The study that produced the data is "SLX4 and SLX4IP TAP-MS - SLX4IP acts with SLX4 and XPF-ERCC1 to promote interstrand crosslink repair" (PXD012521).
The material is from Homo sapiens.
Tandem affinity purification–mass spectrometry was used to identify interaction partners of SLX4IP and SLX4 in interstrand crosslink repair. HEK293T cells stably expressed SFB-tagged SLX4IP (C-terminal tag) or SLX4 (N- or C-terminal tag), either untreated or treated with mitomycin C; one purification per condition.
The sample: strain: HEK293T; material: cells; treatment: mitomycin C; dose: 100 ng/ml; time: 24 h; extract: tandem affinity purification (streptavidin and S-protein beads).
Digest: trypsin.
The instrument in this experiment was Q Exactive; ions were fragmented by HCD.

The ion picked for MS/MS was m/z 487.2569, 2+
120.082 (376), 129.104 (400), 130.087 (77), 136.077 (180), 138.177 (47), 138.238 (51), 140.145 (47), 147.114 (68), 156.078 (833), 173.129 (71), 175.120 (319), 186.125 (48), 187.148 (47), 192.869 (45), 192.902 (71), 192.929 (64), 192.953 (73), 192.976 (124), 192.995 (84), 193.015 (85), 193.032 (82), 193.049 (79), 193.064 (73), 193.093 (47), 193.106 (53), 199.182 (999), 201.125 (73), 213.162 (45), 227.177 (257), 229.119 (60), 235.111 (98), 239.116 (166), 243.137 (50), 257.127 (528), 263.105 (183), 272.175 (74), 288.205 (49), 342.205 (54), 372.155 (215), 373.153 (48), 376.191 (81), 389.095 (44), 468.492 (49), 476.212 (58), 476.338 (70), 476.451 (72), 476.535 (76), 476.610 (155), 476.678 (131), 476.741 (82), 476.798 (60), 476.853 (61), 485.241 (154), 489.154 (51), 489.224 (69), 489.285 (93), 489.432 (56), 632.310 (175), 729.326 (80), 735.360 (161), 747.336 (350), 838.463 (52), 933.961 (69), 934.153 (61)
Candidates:
#1 LLDFLDTH, probability 0.99
Modifications: none; Molecular formula: C45H68N10O14; Calculated mass: 972.4916 Da; Error: +7.8 ppm; Intensity explained: 54%; Backbone bonds with an ion: 6 of 7; Source protein: Structure-specific endonuclease subunit SLX4 (SLX4, Q8IY92); Location: 1797-1804; Taxon: Homo sapiens; Measured neutral mass: 972.499 Da; Peptide ends: one end was not made by the enzyme; Order not fixed by the main ion series: none
What each peak is: 120.082 immonium F, 156.078 y1, 199.182 a2, 201.125 internal-LD-CO, 227.177 b2, 229.119 internal-LD, 235.111 internal-DF-CO, 239.116 y2-H2O, 257.127 y2, 263.105 internal-DF, 342.205 b3, 372.155 y3, 376.191 internal-LDF, 485.241 y4, 632.310 y5, 729.326 y6-H2O, 747.336 y6